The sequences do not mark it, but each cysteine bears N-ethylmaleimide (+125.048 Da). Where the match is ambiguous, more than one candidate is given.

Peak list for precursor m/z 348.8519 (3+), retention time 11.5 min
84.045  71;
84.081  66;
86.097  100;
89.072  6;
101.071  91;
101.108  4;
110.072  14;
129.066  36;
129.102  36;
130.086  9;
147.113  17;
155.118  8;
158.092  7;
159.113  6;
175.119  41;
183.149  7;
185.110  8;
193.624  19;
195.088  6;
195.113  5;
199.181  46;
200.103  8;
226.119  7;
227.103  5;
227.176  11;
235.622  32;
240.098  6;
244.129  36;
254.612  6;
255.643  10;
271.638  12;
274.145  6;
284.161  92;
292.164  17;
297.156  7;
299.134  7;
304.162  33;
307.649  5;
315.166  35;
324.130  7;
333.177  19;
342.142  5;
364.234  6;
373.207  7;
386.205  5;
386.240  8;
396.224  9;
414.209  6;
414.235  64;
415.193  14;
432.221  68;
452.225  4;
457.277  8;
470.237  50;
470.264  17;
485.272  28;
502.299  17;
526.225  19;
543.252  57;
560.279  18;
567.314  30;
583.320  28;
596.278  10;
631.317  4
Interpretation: KDAVAQQER [very high]
Modifications: none
Formula: C42H73N15O16
Precursor error: -2.0 ppm
Cleavages seen: 7 of 8
Source protein: Eukaryotic translation initiation factor 3 subunit A (eIF3a, Q9VN25)
Precursor neutral mass: 1043.534 Da
Order not shown by the fragments: K1-D2
Marked peaks:
84.045  71 <imm. E-H2O>;
84.081  66 <imm. K-NH3>;
86.097  100 <?>;
89.072  6 <?>;
101.071  91 <imm. Q>;
101.108  4 <a1>;
110.072  14 <?>;
129.066  36 <?>;
129.102  36 <?>;
130.086  9 <?>;
147.113  17 <?>;
155.118  8 <?>;
158.092  7 <y1-NH3>;
159.113  6 <?>;
175.119  41 <y1>;
183.149  7 <?>;
185.110  8 <?>;
193.624  19 <?>;
195.088  6 <?>;
195.113  5 <?>;
199.181  46 <?>;
200.103  8 <?>;
226.119  7 <b2-H2O>;
227.103  5 <b2-NH3>;
227.176  11 <?>;
235.622  32 <?>;
240.098  6 <?>;
244.129  36 <b2>;
254.612  6 <?>;
255.643  10 <?>;
271.638  12 <y4-H2O++>;
274.145  6 <?>;
284.161  92 <?>;
292.164  17 <?>;
297.156  7 <b3-H2O>;
299.134  7 <?>;
304.162  33 <y2>;
307.649  5 <y5-NH3++>;
315.166  35 <b3>;
324.130  7 <?>;
333.177  19 <?>;
342.142  5 <?>;
364.234  6 <?>;
373.207  7 <?>;
386.205  5 <?>;
386.240  8 <a4>;
396.224  9 <b4-H2O>;
414.209  6 <y3-H2O>;
414.235  64 <b4>;
415.193  14 <y3-NH3>;
432.221  68 <y3>;
452.225  4 <?>;
457.277  8 <a5>;
470.237  50 <?>;
470.264  17 <?>;
485.272  28 <b5>;
502.299  17 <?>;
526.225  19 <?>;
543.252  57 <y4-NH3>;
560.279  18 <y4>;
567.314  30 <?>;
583.320  28 <?>;
596.278  10 <?>;
631.317  4 <y5>

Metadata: organism=Drosophila melanogaster. The sample: strain: S2R+; material: cells; genotype: control knockdown (lacZ dsRNA). Enzyme: trypsin. Fragmentation was carried out by HCD, with Q Exactive Plus as the instrument.